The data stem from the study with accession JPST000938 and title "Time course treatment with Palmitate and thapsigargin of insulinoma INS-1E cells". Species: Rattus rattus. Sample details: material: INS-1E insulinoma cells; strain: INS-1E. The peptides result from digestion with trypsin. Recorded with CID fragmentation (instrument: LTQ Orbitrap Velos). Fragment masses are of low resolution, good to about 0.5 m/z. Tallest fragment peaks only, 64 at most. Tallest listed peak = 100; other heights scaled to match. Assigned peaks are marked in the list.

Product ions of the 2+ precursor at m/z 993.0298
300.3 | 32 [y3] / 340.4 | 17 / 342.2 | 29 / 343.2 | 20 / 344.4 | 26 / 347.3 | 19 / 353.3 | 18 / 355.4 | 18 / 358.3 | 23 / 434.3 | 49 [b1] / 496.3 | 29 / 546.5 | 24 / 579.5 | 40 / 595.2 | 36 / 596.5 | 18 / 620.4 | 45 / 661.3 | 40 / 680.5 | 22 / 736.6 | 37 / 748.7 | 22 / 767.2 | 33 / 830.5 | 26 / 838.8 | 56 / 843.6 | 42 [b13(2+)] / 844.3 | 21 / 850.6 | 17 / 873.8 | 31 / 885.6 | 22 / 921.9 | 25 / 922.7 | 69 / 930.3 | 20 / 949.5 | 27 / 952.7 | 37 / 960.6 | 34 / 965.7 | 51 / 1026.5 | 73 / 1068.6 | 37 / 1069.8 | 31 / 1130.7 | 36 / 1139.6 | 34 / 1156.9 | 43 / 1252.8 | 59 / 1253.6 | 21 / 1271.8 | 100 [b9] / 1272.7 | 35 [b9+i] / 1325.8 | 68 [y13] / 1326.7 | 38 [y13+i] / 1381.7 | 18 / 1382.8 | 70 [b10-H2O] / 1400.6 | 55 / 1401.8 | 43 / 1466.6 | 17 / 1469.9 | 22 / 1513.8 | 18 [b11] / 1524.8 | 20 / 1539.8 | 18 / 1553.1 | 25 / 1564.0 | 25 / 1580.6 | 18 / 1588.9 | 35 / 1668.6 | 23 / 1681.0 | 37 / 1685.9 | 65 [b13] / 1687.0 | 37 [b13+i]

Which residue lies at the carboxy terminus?
Alanine, A.

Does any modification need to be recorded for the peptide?
Yep: an iTRAQ 8-plex tag on the N-terminus.

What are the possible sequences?
[+304.2054]-ELLGRGPEDEIGDPLA (secure)

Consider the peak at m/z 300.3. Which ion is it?
The identity of the m/z 300.3 peak is y3: the last 3 residues (PLA), charge 1+.

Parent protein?
Prolow-density lipoprotein receptor-related protein 1 (Lrp1, G3V928, Rattus norvegicus), residues 4530 to 4545.

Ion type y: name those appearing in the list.
y3 and y13.